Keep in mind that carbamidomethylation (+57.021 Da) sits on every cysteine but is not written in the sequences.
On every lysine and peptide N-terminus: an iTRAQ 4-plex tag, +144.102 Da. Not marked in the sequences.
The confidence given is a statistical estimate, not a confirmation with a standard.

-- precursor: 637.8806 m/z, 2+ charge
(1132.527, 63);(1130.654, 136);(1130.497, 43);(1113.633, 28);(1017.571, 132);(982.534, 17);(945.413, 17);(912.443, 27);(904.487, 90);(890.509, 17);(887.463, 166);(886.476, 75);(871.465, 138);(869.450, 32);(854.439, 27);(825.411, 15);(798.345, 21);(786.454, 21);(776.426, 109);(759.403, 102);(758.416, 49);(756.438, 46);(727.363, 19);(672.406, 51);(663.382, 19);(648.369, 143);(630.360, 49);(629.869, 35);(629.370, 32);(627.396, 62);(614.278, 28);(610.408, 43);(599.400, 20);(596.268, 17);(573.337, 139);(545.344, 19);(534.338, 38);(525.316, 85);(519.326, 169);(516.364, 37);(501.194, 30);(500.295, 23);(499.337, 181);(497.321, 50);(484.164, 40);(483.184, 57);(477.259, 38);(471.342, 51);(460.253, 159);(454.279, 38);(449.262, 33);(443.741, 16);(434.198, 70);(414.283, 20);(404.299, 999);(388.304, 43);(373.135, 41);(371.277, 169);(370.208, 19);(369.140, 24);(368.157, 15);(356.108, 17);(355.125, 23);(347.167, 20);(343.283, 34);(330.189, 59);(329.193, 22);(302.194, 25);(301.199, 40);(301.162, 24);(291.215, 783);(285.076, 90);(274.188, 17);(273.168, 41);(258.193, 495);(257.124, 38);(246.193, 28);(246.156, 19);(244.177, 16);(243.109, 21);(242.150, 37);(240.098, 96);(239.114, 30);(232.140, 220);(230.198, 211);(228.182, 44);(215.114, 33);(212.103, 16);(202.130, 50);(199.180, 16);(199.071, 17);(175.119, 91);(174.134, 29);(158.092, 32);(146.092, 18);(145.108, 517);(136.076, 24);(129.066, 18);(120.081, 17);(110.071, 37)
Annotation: {"y1 +K": 291.215, "y2 +I": 404.299, "y3 +D": 519.326, "y4 +E": 648.369, "y5 +Q": 776.426, "y6 +Q": 904.487, "y7 +I": 1017.571, "b1 +L": 258.193, "b2 +I": 371.277, "b3 +Q": 499.337, "b4 +Q": 627.396, "b5 +E": 756.438, "b6 +D": 871.465, "y1-NH3": 274.188, "y4-H2O": 630.360, "y5-H2O": 758.416, "y5-NH3": 759.403, "y6-H2O": 886.476, "y6-NH3": 887.463, "y6-H2O++": 443.741, "b6-NH3": 854.439, "a1": 230.198, "a2": 343.283, "a3": 471.342, "a4": 599.400, "precursor-NH3++": 629.370, "internal IQ": 242.150, "internal QQ": 257.124, "internal QED-H2O": 355.125, "internal IQQ": 370.208, "internal QED": 373.135, "internal QQED": 501.194, "whole tag": 145.108, "precursor-NH3++ 13C": 629.869}
Shortlist: {"LIQQEDIK": "firm, 99%"}
Monoisotopic mass: 1273.7485 Da | Explained intensity: 65% | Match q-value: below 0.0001 | Protein match: L-2-hydroxyglutarate dehydrogenase, mitochondrial (L2hgdh, Q91YP0) | Residues: 167-174 | Taxon: Mus musculus

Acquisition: The specimen is from Mus musculus. The sample: material: sperm; itraq mix: Cmtm4 knockout and wild type. The peptides result from digestion with trypsin. Recorded on Q Exactive.